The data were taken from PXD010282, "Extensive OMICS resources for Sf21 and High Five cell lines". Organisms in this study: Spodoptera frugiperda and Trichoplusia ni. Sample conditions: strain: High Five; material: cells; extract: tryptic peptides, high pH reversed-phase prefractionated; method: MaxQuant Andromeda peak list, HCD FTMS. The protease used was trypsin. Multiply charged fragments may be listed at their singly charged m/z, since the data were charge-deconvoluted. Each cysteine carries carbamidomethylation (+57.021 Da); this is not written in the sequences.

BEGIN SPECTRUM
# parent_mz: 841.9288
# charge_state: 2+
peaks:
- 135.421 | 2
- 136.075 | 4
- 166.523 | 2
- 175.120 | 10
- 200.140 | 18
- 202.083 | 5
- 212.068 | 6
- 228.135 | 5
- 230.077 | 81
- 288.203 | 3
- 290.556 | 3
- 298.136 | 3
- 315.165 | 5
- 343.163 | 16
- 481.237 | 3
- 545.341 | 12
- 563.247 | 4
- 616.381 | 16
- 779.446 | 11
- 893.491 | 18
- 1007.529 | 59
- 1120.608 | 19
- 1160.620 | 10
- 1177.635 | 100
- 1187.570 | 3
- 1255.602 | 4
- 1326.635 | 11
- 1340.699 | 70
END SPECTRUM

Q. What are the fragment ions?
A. 1177.635: y11 | 230.077: b2 | 1340.699: y12 | 1007.529: y9 | 1120.608: y10 | 893.491: y8 | 200.140: internal-NI-28 | 343.163: b3 | 616.381: y6 | 545.341: y5 | 779.446: y7 | 175.120: y1 | 1160.620: y11-17 | 212.068: b2-18 | 202.083: a2 | 315.165: a3 | 228.135: internal-NI | 563.247: b5 | 136.075: Y immonium | 288.203: y2

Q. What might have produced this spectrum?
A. DNIYGINNYASGIIR
Match probability: 99%

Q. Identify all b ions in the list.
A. b2, b3 and b5.

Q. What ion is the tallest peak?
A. Peak at m/z 1177.635, assigned y11: the last 11 residues (GINNYASGIIR), charge 1+.